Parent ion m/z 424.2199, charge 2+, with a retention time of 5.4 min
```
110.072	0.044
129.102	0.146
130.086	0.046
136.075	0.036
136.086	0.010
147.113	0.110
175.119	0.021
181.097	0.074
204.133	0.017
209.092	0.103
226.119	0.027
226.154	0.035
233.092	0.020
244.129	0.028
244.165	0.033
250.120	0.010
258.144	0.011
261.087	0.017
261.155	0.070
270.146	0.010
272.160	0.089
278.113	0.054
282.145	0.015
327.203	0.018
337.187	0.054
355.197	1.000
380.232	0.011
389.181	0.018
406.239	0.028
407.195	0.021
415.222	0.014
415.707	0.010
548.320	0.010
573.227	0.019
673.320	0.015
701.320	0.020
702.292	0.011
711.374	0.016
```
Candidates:
1) KPMTEGGK [98%]
PTMs: none
Chemical formula: C35H62N10O12S
Calculated monoisotopic mass: 846.4269 Da
Mass error: -2.0 ppm
Explained intensity: 21%
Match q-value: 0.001
Neutral mass: 846.425 Da
Fragment matches: 129.102 is y1-18, 130.086 is y1-17, 147.113 is y1, 204.133 is y2, 226.154 is b2, 244.129 is y3-17, 261.155 is y3, 415.707 is parent-17(2+), 701.320 is b7

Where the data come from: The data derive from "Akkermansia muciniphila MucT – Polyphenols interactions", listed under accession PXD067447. This sample is of Akkermansia muciniphila ATCC BAA-835 origin. Experimental condition: strain: MucT (ATCC BAA-835); material: cells; medium: basal medium; treatment: vehicle control; time: 21 h. The digestion used trypsin. The instrument was Orbitrap Exploris 480, and the fragmentation method was HCD.